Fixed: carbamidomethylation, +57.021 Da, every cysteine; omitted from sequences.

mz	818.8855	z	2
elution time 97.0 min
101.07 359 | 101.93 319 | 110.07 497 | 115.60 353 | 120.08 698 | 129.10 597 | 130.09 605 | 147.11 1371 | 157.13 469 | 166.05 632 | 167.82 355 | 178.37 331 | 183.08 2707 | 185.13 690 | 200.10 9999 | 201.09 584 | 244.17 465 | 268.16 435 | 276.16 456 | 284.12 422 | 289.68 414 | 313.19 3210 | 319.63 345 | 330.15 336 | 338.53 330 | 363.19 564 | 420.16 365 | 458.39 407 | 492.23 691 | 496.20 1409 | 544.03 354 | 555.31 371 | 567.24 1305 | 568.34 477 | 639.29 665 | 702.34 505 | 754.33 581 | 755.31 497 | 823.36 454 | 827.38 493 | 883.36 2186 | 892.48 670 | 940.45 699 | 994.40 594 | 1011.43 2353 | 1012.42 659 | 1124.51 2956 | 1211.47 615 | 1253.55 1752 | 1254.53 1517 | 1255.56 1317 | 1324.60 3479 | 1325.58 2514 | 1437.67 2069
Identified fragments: 147.11 y1, 276.16 y2, 363.19 y3, 492.23 y4, 639.29 y5, 754.33 y6, 883.36 y7, 1011.43 y8, 1124.51 y9, 1253.55 y10, 1324.60 y11, 1437.67 y12, 200.10 b2, 313.19 b3, 129.10 y1-H2O, 130.09 y1-NH3, 994.40 y8-NH3, 183.08 b2-NH3, 157.13 int. IA-CO, 185.13 int. IA, 201.09 int. AE, 101.07 Q immonium, 120.08 F immonium
Sequence: AQIAELQEDFESEK
Posterior probability: 0.99
PTMs: none | Molecular formula: C70H109N17O28 | Precursor error: -3.9 ppm | Taxon: Homo sapiens | Precursor neutral mass: 1635.756 Da | Order not shown by the fragments: A1-Q2

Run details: Sample organism: Homo sapiens. Recorded for this sample: method: Q Exactive, LC-MS/MS. The experiment used HCD for fragmentation.